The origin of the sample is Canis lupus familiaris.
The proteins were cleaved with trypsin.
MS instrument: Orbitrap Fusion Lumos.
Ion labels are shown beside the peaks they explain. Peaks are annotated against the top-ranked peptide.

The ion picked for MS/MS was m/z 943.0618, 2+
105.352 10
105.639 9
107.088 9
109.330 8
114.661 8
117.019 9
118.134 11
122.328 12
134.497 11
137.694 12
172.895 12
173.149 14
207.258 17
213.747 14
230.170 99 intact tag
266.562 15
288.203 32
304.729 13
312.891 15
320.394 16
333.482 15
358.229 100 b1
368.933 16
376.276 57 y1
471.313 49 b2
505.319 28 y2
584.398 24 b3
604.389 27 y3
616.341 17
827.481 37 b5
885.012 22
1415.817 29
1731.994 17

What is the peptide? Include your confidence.
[TMT6plex]-QILQDGGLQVVEK[TMT6plex] (99%)

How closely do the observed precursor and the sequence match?
The calculated m/z comes out at 943.0616, for an error of +0.2 ppm.

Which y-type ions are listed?
y1, y2 and y3.

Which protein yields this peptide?
D-3-phosphoglycerate dehydrogenase (LOC119863969, A0A8I3MV74), residues 21 to 33 (other genes whose proteins hold it: 6).